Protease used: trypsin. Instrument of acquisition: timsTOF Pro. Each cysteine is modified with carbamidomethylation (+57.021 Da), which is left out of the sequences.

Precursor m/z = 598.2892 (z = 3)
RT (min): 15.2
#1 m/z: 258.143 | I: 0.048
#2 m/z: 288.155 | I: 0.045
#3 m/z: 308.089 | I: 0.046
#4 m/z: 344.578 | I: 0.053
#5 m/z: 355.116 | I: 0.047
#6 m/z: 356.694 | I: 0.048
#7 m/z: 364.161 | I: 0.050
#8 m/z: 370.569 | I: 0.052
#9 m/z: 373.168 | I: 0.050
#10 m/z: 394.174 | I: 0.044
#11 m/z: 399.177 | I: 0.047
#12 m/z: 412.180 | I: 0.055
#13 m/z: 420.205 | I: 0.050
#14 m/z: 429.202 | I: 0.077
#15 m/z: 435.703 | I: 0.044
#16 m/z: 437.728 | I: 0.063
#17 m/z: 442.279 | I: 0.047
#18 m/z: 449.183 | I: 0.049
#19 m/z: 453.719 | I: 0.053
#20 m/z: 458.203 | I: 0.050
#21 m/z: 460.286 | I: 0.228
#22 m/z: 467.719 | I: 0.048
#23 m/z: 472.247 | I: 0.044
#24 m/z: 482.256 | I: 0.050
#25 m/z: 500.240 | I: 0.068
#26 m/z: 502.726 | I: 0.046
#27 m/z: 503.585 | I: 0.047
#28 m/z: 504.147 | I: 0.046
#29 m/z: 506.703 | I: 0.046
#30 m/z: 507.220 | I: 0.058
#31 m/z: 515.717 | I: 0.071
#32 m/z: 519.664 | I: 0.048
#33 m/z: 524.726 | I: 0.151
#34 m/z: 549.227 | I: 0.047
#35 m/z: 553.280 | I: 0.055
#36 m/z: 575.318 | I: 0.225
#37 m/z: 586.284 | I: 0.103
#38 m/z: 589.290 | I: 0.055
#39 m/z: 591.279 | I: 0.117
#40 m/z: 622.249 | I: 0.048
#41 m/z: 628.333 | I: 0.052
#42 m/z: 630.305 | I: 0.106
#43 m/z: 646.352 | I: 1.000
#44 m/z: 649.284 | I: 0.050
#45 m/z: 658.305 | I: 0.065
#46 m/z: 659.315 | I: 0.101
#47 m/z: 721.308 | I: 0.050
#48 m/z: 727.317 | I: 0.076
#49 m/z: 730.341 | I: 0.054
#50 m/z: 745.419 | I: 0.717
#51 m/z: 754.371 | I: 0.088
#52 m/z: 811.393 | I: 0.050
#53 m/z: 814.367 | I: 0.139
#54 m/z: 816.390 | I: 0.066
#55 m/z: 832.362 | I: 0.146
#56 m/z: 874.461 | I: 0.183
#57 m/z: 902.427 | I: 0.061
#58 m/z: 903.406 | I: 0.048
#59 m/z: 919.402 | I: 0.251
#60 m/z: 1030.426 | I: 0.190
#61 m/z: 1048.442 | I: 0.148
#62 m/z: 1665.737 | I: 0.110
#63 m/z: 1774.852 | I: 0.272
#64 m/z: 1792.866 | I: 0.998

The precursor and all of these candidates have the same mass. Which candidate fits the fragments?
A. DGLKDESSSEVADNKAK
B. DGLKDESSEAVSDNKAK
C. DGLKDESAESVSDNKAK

A (DGLKDESSSEVADNKAK). How many b and y ions does each candidate match? 13 for A, 6 for B and 6 for C.

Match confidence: 0.95
Fragment annotation:
| m/z | ion |
|---|---|
| 460.29 | y4 |
| 575.32 | y5 |
| 646.35 | y6 |
| 745.42 | y7 |
| 874.46 | y8 |
| 437.73 | y8(2+) |
| 754.37 | y14(2+) |
| 658.31 | b6 |
| 373.17 | b7(2+) |
| 832.36 | b8 |
| 919.40 | b9 |
| 1048.44 | b10 |
| 524.73 | b10(2+) |
| 442.28 | y4-H2O |
| 628.33 | y6-H2O |
| 472.25 | y9-H2O(2+) |
| 727.32 | b7-H2O |
| 364.16 | b7-H2O(2+) |
| 814.37 | b8-H2O |
| 1030.43 | b10-H2O |
| 515.72 | b10-H2O(2+) |
| 258.14 | a3 |
| 630.31 | a6 |